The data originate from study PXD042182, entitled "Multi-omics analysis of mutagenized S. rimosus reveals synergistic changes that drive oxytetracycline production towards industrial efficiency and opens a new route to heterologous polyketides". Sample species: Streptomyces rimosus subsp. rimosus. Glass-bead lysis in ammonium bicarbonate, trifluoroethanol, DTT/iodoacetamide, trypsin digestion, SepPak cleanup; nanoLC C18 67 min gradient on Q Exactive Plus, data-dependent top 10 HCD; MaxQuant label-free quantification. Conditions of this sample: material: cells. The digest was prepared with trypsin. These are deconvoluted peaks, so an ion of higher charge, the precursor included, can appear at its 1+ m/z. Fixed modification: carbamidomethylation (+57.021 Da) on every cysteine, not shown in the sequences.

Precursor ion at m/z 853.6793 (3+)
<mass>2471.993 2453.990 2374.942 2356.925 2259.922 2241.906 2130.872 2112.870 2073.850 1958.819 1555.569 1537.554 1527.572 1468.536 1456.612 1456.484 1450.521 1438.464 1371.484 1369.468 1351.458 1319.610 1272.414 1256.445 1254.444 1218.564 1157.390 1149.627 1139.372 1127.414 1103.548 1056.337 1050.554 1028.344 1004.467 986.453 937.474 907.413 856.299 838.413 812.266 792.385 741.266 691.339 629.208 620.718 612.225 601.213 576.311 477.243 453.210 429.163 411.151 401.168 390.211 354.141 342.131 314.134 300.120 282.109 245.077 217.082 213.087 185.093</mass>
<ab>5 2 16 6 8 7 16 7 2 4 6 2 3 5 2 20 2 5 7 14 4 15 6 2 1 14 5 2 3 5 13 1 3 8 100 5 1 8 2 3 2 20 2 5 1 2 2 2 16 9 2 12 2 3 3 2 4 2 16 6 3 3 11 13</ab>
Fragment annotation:
390.211,y4
477.243,y5 +S
576.311,y6 +V
691.339,y7 +D
792.385,y8 +T
907.413,y9 +D
1004.467,y10 +P
1218.564,y12 +DV
1319.610,y13 +T
1958.819,y18
2073.850,y19 +D
2130.872,y20 +G
2259.922,y21 +E
2374.942,y22 +D
2471.993,y23 +P
185.093,b2 +SP
300.120,b3 +D
429.163,b4 +E
601.213,b6 +GD
620.718,b11^2
1555.569,b14 +TDV
986.453,y10-H2O
2112.870,y20-H2O
2241.906,y21-H2O
2356.925,y22-H2O
2453.990,y23-H2O
282.109,b3-H2O
411.151,b4-H2O
1537.554,b14-H2O
401.168,a4
1527.572,a14
213.087,internal PD
217.082,internal TD
245.077,internal DE
314.134,internal PDT
342.131,internal PDE
354.141,internal HTD
453.210,internal HTDV
629.208,internal PDEGDD
ID: SPDEGDDEEEHTDVPDTDVSGTGR
Certainty: 0.99
Modifications: none
Molecular formula: C100H151N29O50
Intensity explained: 75%
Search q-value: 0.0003
Protein's organism: Streptomyces rimosus
Stretches of unproven order: D7-H11, D13-V14, G21-R24